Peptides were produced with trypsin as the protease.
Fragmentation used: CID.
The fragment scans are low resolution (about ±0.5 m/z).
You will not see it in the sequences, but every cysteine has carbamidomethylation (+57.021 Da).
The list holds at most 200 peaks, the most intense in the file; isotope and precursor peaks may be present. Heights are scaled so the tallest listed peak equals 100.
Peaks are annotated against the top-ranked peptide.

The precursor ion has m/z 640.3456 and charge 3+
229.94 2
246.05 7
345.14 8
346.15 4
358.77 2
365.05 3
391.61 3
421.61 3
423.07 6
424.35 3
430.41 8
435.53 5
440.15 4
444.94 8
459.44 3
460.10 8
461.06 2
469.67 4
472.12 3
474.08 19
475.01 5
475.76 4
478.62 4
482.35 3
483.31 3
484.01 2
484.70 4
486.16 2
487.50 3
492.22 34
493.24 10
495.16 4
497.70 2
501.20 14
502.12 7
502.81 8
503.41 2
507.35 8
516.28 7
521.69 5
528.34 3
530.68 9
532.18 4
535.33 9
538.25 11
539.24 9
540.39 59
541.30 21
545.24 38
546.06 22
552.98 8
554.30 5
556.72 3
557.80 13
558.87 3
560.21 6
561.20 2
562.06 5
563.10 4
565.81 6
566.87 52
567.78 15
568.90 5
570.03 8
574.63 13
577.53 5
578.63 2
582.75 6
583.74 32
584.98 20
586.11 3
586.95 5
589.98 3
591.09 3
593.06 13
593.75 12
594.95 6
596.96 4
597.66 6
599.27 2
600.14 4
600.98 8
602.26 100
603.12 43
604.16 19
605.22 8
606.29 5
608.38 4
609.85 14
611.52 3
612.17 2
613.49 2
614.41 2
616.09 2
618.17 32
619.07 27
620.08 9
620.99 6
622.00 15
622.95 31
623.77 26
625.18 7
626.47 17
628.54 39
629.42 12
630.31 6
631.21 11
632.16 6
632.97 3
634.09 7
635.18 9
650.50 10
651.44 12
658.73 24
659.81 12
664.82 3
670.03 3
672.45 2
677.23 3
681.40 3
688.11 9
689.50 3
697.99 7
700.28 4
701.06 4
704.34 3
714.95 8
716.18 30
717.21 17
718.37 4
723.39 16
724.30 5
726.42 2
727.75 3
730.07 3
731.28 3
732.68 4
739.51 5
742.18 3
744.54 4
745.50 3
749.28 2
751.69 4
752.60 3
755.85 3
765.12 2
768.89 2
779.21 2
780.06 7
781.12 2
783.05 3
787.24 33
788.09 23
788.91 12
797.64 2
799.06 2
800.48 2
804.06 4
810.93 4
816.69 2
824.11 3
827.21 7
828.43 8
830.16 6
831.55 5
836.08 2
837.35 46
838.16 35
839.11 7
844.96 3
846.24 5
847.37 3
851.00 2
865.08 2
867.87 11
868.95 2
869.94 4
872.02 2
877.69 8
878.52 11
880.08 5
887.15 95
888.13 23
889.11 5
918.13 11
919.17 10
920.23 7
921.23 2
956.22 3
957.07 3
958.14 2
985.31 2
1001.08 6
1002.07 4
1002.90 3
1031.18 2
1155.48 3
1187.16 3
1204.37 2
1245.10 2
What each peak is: 246.05 y2, 345.14 y3, 474.08 y4, 603.12 y5, 501.20 b9++, 658.73 b12++, 723.39 b13++, 837.35 b15++, 887.15 b16++, 492.22 b9-H2O++, 828.43 b15-H2O++, 557.80 b10-H2O++ or y10-H2O++, 566.87 y10++ or b10++, 602.26 y11++ or b11++, 716.18 y6 or b6, 787.24 y7 or b7, 475.01 y4 isotope, 604.16 y5 isotope
Matches:
- QLDYVPATIMALEEVVK - 99%
Mods: none; Monoisotopic mass: 1918.0122 Da; Precursor mass error: +1.5 ppm; Share of listed intensity explained: 30%; Cleavages seen: 6 of 16; Order taken from the database: Q1-I9, M10-L12